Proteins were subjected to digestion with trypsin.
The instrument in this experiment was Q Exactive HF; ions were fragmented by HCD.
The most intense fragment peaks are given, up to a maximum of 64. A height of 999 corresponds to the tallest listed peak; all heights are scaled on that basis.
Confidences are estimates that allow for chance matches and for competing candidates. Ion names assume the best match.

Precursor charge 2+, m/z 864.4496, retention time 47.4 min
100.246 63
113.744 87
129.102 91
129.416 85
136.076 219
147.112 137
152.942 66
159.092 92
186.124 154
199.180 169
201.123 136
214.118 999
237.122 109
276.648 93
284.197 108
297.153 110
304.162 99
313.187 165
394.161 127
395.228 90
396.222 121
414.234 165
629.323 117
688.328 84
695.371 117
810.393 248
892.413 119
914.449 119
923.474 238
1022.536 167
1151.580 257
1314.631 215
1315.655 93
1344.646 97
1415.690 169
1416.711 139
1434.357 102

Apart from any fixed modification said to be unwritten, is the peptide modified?
The answer is no.

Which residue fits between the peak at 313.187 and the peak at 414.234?
Taking the difference yields 101.047, in agreement with threonine (T), residue mass 101.048.

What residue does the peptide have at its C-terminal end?
Lysine, written K.

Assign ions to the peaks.
y1-H2O at 129.102, imm Y at 136.076, y1 at 147.112, a2 at 186.124, VT internal at 201.123, b2 at 214.118, b3 at 313.187, TYE internal at 394.161, y3 at 395.228, b4-H2O at 396.222, b4 at 414.234, b6-H2O at 688.328, y6 at 695.371, y7 at 810.393, y8 at 923.474, y9 at 1022.536, y10 at 1151.580, b12-H2O at 1315.655, y12 at 1415.690, b13-H2O at 1416.711

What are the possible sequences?
VNVTYEVLDSNVTFK [99%]

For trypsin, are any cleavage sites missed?
It has none.

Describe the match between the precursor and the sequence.
Theoretical m/z = 864.4462, thus error = +4.0 ppm.

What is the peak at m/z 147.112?
For m/z 147.112, the assignment is y1: the last residue (K), charge 1+.

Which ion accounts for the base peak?
m/z 214.118 is b2: the first 2 residues (VN), charge 1+.